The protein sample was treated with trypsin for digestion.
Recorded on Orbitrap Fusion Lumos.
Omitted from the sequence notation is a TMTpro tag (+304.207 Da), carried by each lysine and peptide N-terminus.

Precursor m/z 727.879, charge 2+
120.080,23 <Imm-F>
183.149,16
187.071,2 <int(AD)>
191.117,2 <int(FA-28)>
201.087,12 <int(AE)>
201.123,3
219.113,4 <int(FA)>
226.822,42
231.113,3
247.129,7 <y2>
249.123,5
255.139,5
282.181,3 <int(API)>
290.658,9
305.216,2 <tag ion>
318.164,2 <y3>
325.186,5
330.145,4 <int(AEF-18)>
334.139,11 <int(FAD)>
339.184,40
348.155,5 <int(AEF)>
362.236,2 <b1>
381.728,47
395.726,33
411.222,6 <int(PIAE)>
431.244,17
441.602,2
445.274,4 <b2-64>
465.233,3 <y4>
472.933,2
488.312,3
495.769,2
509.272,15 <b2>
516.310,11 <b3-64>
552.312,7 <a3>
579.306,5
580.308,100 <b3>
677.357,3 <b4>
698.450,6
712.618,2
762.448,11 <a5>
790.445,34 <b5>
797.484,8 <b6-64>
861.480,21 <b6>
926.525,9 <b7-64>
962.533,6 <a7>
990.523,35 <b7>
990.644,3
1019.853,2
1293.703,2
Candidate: GM[Oxidation]APIAEFADL 99%
Chemical formula: C59[13C]7H104N12[15N]2O20S
Backbone bonds with an ion: 9 of 10
Observed mass: 1453.743 Da